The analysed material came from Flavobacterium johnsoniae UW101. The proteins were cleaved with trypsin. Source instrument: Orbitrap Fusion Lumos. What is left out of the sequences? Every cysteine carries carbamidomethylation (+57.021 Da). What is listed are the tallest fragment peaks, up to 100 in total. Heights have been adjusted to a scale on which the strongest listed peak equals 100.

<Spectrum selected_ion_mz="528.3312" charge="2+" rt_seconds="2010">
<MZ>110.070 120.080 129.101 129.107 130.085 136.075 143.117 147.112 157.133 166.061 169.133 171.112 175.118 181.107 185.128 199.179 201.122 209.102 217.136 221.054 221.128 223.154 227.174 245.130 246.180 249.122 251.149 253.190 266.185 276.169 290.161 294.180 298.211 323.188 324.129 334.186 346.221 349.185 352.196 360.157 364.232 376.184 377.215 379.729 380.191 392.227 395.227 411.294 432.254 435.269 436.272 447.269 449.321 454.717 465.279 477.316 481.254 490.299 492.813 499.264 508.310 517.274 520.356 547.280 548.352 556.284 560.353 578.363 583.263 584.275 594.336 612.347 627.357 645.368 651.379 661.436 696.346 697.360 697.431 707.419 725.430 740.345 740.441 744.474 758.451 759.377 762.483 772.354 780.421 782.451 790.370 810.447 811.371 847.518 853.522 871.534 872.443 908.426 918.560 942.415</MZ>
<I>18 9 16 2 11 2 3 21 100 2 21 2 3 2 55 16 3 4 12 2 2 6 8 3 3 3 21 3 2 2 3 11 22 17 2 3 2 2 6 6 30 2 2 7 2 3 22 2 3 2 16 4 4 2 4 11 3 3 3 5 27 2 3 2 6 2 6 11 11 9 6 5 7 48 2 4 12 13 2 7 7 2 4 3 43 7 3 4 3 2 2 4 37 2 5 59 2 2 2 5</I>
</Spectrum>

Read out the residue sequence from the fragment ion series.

Precursor: m/z 528.3312; charge: 2+; neutral mass: 1054.648 Da.

y series (read from the C-terminus; start 19.018, water plus a proton):
y1 147.112: +128.094 = K
y2 294.180: +147.068 = F
y3 395.227: +101.047 = T
y4 508.310: +113.083 = L/I
y5 645.368: +137.058 = H
y6 758.451: +113.083 = L/I
y7 871.534: +113.083 = L/I
MH+ - last y ion: 184.12 = a mass that would fit A + L/I

b series, read from the N-terminus, starting from a proton (1.007):
b2 185.128: +184.121 = a mass that would fit A + L/I
b3 298.211: +113.083 = L/I
b4 411.294: +113.083 = L/I
b5 548.352: +137.058 = H
b6 661.436: +113.084 = L/I
b7 762.483: +101.047 = T
From the final b ion to the full peptide (MH+, water subtracted): 275.16 = a mass that would fit F + K

Result: <gap 184.121>LLHLTFK, incomplete where a mass is shown. Read L as L or I.

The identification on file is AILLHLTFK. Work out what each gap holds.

184.121 Da is AI, whose residues add up to 184.121.
Whole peptide: calculated 1054.654 Da, measured 1054.648.

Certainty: secure, 99%
Ions assigned:
* 110.070 = immonium H
* 120.080 = immonium F
* 129.101 = y1-H2O
* 130.085 = y1-NH3
* 147.112 = y1
* 157.133 = a2
* 185.128 = b2
* 199.179 = internal IL-CO
* 221.128 = internal TF-CO
* 223.154 = internal LH-CO
* 227.174 = internal IL
* 249.122 = internal TF
* 251.149 = internal LH
* 276.169 = y2-H2O
* 294.180 = y2
* 298.211 = b3
* 323.188 = y5^2
* 334.186 = internal HLT-H2O
* 352.196 = internal HLT
* 364.232 = internal LLH
* 377.215 = y3-H2O
* 379.729 = y6^2
* 395.227 = y3
* 411.294 = b4
* 436.272 = y7^2
* 465.279 = internal LHLT
* 477.316 = internal ILLH
* 490.299 = y4-H2O
* 492.813 = y8^2
* 499.264 = internal HLTF
* 508.310 = y4
* 520.356 = a5
* 548.352 = b5
* 627.357 = y5-H2O
* 645.368 = y5
* 661.436 = b6
* 740.441 = y6-H2O
* 744.474 = b7-H2O
* 758.451 = y6
* 762.483 = b7
* 853.522 = y7-H2O
* 871.534 = y7
Another precursor seems to contribute: HADFLILVK/2 at m/z 528.31, with b2 209.102, y2 246.180, b3 324.129, b6 697.360, b7 810.447, y8 918.560